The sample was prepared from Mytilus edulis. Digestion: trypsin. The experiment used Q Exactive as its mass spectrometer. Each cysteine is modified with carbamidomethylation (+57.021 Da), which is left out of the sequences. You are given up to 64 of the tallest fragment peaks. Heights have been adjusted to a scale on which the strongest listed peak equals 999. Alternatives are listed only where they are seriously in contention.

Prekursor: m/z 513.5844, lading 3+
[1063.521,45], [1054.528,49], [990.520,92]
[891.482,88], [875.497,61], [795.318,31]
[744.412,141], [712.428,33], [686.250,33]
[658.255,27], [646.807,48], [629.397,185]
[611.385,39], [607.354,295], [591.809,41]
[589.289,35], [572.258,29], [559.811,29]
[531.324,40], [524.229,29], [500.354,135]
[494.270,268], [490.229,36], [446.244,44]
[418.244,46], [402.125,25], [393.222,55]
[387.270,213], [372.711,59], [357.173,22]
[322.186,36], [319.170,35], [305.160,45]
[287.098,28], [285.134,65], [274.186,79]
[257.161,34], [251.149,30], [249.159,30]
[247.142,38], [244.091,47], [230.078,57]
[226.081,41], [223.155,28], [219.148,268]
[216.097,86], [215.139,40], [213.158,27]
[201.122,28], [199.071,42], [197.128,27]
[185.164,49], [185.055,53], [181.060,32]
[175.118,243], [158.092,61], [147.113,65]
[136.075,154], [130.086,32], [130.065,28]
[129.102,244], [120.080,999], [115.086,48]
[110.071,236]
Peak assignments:
imm. F 120.080
y_5 607.354
a_2 219.148
y_4 494.270
y_1 175.118
imm. H 110.071
y_6 744.412
y_7 891.482
int(FH) 285.134
y_1-NH3 158.092
y_6++ 372.711
int(DN) 230.078
y_3 393.222
y_11++ 646.807
y_2-NH3 305.160
y_9 1063.521
y_7++ 446.244
int(IT) 215.139
b_2 247.142
y_2 322.186
y_10++ 589.289
int(HI) 251.149
int(DNG) 287.098
int(HI-CO) 223.155
int(IT-H2O) 197.128
int(DNGD) 402.125
Putative peptide: FVDNGDFHITAFR (prob. 99%)
Calculated monoisotopic mass: 1537.7314 Da | Bonds covered: 10 of 12 | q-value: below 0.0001